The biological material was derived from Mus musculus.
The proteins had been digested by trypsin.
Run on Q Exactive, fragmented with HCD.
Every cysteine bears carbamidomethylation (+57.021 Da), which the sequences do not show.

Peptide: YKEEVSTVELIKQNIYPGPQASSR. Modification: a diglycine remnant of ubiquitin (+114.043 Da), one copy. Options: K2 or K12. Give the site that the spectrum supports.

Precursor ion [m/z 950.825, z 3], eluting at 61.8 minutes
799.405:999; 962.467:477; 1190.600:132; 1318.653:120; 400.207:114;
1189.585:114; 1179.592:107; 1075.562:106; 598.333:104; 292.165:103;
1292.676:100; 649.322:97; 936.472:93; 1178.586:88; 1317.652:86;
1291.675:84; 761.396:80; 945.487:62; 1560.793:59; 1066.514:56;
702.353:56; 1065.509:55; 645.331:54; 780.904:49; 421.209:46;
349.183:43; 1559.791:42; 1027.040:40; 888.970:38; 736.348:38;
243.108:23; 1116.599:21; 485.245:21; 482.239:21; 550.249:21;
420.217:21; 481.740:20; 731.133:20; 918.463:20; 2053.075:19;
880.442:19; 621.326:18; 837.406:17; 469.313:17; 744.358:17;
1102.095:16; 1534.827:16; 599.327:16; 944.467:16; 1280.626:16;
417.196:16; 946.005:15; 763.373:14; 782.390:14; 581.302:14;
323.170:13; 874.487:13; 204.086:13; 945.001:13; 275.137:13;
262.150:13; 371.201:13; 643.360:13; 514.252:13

A fit to b2 at 292.165, b5 at 649.322 and b8 at 936.472 is obtained with K12 and not with K2. It sits on K12: YKEEVSTVELIK(+114.04)QNIYPGPQASSR.

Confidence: confident
Peaks accounted for: [(799.405, "y8"), (962.467, "y9"), (1318.653, "y12 13C"), (400.207, "y8^2+"), (1189.585, "y11"), (1179.592, "b10 13C"), (1075.562, "y10"), (598.333, "internal-IK(+114.04)QN"), (292.165, "b2"), (1292.676, "b11 13C"), (649.322, "b5"), (936.472, "b8"), (1178.586, "b10"), (1317.652, "y12"), (1291.675, "b11"), (1560.793, "y13 13C"), (1066.514, "b9 13C"), (702.353, "y7"), (1065.509, "b9"), (645.331, "y6"), (421.209, "b3"), (349.183, "y3"), (1559.791, "y13"), (736.348, "b6"), (243.108, "internal-QN"), (485.245, "internal-K(+114.04)QN"), (482.239, "y9^2+ 13C"), (550.249, "b4"), (420.217, "y4"), (481.740, "y9^2+"), (918.463, "b8-18"), (621.326, "a5"), (837.406, "b7"), (469.313, "internal-LIK(+114.04)"), (944.467, "y9-18"), (417.196, "internal-EVST"), (782.390, "y8-17"), (323.170, "y6^2+"), (945.001, "b15^2+"), (275.137, "b2-17"), (262.150, "y2"), (371.201, "internal-K(+114.04)Q")]